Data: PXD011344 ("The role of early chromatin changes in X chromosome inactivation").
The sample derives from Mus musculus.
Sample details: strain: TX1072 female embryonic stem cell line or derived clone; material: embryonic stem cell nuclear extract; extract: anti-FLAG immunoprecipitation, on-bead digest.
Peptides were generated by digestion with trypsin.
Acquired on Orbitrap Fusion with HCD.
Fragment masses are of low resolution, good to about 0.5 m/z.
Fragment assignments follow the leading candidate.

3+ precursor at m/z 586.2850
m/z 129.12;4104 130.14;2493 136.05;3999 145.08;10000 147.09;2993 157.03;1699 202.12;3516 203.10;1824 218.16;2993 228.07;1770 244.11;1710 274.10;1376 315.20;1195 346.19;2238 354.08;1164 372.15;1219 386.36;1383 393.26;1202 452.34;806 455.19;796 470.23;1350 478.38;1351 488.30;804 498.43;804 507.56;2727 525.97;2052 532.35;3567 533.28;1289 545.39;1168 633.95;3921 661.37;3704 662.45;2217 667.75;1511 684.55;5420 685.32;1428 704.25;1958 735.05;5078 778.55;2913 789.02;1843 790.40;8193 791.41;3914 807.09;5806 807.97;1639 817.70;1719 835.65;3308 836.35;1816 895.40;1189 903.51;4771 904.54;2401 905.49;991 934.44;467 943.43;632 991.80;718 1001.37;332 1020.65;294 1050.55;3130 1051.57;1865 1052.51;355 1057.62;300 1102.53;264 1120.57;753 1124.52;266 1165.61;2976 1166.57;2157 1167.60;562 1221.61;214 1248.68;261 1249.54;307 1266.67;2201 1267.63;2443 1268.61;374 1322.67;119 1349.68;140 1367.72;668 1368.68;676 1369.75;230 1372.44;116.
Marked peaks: y1-H2O at 129.12 | b2 at 145.08 | y1 at 147.09 | b3 at 202.12 | y2 at 218.16 | y3 at 346.19 | b8^2 at 354.08 | b5-H2O at 372.15 | y7^2 at 452.34 | y8^2 at 525.97 | y4 at 532.35 | y4 isotope at 533.28 | y10^2 at 633.95 | y5 at 661.37 | y11^2 at 684.55 | y12^2 at 735.05 | y13^2 at 778.55 | y6 at 790.40 | y6 isotope at 791.41 | y14^2 at 807.09 | y15^2 at 835.65 | b9-H2O at 836.35 | y7 at 903.51 | y7 isotope at 904.54 | y8 at 1050.55 | y8 isotope at 1051.57 | y9 at 1165.61 | y9 isotope at 1166.57 | y10-H2O at 1248.68 | y10-NH3 at 1249.54 | y10 at 1266.67 | y11-H2O at 1349.68 | y11 at 1367.72 | y11 isotope at 1368.68
Match: SGGSTTTDFLEEWKAK (99%)
Modifications: none
Calculated mass: 1755.8315 Da
Matched intensity: 67%
Bond coverage: 15 of 15
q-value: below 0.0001
Residues whose order the peaks leave open: none